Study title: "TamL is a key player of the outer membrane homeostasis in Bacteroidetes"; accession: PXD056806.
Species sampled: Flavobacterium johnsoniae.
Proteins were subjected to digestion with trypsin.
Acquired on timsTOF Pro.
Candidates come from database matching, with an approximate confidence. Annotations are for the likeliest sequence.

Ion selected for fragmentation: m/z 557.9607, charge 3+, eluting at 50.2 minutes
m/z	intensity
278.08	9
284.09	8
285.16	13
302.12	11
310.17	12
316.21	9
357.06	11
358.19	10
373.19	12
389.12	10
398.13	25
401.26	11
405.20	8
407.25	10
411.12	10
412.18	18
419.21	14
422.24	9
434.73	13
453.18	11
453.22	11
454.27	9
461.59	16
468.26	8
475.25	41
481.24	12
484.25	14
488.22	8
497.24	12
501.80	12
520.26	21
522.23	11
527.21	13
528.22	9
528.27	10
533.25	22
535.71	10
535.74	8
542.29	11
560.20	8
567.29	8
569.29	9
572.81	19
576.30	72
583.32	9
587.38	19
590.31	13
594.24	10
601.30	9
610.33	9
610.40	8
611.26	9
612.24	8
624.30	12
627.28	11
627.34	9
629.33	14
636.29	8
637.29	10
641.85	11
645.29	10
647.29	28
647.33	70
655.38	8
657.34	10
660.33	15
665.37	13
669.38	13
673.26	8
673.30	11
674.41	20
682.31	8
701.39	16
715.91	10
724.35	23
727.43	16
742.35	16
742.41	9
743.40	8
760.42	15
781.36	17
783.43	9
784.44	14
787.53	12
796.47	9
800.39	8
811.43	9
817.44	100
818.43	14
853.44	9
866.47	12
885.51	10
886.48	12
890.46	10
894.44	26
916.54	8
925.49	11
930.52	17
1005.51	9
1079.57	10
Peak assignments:
* 475.25 = y5
* 576.30 = y6
* 647.33 = y7
* 760.42 = y8
* 817.44 = y9
* 930.52 = y10
* 742.35 = b6
* 629.33 = y7-H2O
* 742.41 = y8-H2O
* 743.40 = y8-NH3
* 641.85 = y13-H2O^2
* 611.26 = b5-H2O
* 612.24 = b5-NH3
* 724.35 = b6-H2O
* 419.21 = b7-H2O^2
* 894.44 = b8-H2O
* 1079.57 = b10-NH3
* 590.31 = b11-H2O^2
* 484.25 = internal PC(cam)IL
Top candidate: ENKPC(cam)ILGLATGSSPK
Certainty: 90%
Formula: C71H122N20O24S
Calculated monoisotopic mass: 1670.8662 Da
Mass error: -3.5 ppm
Bonds covered: 6 of 15
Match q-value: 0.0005
Source protein: Glucosamine-6-phosphate deaminase (SAMN05444388_105128, A0A1M5NVX4)
Taxon: Flavobacterium johnsoniae